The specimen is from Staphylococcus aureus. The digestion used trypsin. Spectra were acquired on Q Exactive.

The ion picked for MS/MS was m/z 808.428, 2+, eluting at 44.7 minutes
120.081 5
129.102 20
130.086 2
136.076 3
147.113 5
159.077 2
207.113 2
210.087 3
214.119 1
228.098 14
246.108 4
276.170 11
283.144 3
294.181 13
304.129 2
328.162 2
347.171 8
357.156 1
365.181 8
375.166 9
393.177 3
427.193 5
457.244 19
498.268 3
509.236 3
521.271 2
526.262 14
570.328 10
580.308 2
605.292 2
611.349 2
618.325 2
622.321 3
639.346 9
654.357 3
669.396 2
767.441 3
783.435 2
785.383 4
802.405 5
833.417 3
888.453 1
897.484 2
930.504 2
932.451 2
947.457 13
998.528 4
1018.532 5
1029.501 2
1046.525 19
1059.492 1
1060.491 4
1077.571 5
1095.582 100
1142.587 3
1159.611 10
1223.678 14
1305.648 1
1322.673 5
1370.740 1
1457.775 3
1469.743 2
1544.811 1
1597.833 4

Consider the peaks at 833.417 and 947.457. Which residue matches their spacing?
The difference is 114.040, which corresponds to asparagine (N), residue mass 114.043.

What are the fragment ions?
147.113 (y1+), 294.181 (y2+), 457.244 (y3+), 570.328 (y4+), 669.396 (y5+), 783.435 (y6+), 897.484 (y7+), 998.528 (y8+), 1095.582 (y9+), 1223.678 (y10+), 1370.740 (y11+), 1457.775 (y12+), 1544.811 (y13+), 159.077 (b2+), 246.108 (b3+), 393.177 (b4+), 521.271 (b5+), 618.325 (b6+), 833.417 (b8+), 947.457 (b9+), 1046.525 (b10+), 1159.611 (b11+), 580.308 (b11++), 1322.673 (b12+), 1469.743 (b13+), 129.102 (y1-H2O+), 130.086 (y1-NH3+), 276.170 (y2-H2O+), 1077.571 (y9-H2O+), 228.098 (b3-H2O+), 375.166 (b4-H2O+), 1029.501 (b10-NH3+), 1142.587 (b11-NH3+), 1305.648 (b12-NH3+), 365.181 (a4+), 1018.532 (a10+), 214.119 (int. NV), 328.162 (int. NNV), 427.193 (int. PTNN), 526.262 (int. PTNNV), 639.346 (int. PTNNVI), 120.081 (Imm-F), 136.076 (Imm-Y)

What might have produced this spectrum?
ASSFKPTNNVIYFK
Estimated probability: 0.99
Next best: none close

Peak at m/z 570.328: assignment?
At m/z 570.328: y4+, corresponding to the last 4 residues (IYFK), charge 1+.

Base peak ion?
m/z 1095.582 is due to y9+, that is, the last 9 residues (PTNNVIYFK), charge 1+.

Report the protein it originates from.
Putative phosphoesterase SAV1015 (SAV1015, Q99V77), residues 72 to 85.

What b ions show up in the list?
b2, b3, b4, b5, b6, b8, b9, b10, b11, b12 and b13.